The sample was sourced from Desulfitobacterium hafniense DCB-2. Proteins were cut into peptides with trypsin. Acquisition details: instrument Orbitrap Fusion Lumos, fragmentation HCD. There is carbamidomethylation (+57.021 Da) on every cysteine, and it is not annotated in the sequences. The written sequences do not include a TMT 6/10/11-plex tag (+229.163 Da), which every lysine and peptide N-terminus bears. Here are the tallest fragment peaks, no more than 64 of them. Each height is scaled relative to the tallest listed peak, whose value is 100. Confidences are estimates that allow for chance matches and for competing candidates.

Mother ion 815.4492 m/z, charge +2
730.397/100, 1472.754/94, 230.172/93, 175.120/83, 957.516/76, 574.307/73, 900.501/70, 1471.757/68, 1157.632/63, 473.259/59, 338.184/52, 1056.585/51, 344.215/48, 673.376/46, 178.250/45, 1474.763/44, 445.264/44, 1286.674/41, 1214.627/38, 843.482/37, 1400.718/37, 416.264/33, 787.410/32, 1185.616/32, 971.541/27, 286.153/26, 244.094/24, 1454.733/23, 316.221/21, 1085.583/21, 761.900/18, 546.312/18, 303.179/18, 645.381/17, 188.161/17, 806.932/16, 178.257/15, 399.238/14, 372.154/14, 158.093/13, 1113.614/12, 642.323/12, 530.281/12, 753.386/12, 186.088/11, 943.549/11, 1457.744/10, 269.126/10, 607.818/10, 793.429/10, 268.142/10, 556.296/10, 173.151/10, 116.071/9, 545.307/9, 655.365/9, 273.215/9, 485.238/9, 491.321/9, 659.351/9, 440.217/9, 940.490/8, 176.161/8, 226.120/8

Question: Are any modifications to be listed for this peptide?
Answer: No, none.

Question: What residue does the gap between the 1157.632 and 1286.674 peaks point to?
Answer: Observed 129.042, residue mass 129.043, matched to glutamate (E).

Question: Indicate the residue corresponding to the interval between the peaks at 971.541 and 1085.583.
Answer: The spacing of 114.042 matches asparagine (N), whose residue mass is 114.043.

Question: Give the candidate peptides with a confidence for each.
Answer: NETVGLGANELQR
Estimated probability: 99%

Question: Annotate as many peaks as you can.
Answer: y1-17 (158.09); y1 (175.12); int. AN (186.09); tag ion (230.17); int. NE (244.09); y2-17 (286.15); y2 (303.18); a1 (316.22); b1 (344.22); int. GANE (372.15); y3-17 (399.24); y3 (416.26); a2 (445.26); b2 (473.26); int. NELQ (485.24); y4 (545.31); a3 (546.31); b3-18 (556.30); b3 (574.31); y5-17 (642.32); a4 (645.38); b4-18 (655.37); y5 (659.35); b4 (673.38); b5 (730.40); y7 (787.41); prec-17(2+) (806.93); b6 (843.48); b7 (900.50); y9-17 (940.49); a8 (943.55); y9 (957.52); b8 (971.54); y10 (1056.59); b9 (1085.58); y11 (1157.63); b10 (1214.63); y12 (1286.67)

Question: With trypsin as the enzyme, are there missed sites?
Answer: Missed sites: 0.

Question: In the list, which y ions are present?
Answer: y1, y2, y3, y4, y5, y7, y9, y10, y11 and y12.

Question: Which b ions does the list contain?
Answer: b1, b2, b3, b4, b5, b6, b7, b8, b9 and b10.